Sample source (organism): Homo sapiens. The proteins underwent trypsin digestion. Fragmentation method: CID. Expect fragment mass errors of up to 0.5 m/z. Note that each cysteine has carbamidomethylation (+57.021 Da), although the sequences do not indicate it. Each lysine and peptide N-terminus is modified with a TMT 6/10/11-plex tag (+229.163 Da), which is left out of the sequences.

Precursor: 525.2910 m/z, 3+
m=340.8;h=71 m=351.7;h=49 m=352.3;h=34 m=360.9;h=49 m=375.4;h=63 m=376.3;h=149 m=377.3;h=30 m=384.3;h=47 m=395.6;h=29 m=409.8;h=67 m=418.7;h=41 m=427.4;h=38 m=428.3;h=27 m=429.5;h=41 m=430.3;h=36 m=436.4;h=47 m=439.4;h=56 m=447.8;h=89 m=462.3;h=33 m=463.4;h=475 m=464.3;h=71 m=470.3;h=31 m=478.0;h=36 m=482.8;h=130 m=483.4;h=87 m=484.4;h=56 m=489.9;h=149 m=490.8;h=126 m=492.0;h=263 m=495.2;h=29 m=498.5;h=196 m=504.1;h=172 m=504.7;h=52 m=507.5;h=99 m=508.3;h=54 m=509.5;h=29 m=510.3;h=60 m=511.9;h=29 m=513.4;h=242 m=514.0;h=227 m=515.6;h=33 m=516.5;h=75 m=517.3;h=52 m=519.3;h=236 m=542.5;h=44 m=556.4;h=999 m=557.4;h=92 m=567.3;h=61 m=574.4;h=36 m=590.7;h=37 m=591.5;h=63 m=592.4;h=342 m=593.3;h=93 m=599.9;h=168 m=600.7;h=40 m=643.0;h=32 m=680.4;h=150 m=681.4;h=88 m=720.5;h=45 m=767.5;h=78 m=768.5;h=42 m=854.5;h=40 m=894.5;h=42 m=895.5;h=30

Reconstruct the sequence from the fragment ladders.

The neutral mass is 1572.851 Da for the 3+ precursor at m/z 525.2910.

Reading from the C-terminal end, the y series starts at water plus a proton (19.018):
y1 376.3: +357.3 = K(+229.16)
y2 463.4: +87.1 = S
y3 592.4: +129.0 = E
y4 720.5: +128.1 = Q
y6 894.5: +174.0 = a mass that would fit S + S
End of the y ladder to MH+: 679.4 = an open gap

b ions read from the N-terminal end; the starting point is a proton (1.007):
b 567.3: +566.3 = an open gap
b 680.4: +113.1 = L/I
b 767.5: +87.1 = S
b 854.5: +87.0 = S

The steps fix [566.3]LSSQESK, where a mass stands for residues that they leave open. I and L are not distinguished.

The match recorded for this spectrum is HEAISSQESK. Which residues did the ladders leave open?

The gap of 566.3 is (tmt)-HEA, calculated 566.302.
Total: 1572.851 Da calculated, 1572.851 Da from the precursor.

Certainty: firm
Fragment annotation:
376.3  y1
377.3  y1 13C
384.3  b5^2
447.8  y6^2
463.4  y2
464.3  y2 13C
482.8  b7-18^2
492.0  b7^2
519.3  p-18^3
556.4  b8^2
567.3  b3
574.4  y3-18
592.4  y3
593.3  y3 13C
599.9  b9^2
680.4  b4
720.5  y4
767.5  b5
768.5  b5 13C
854.5  b6
894.5  y6
895.5  y6 13C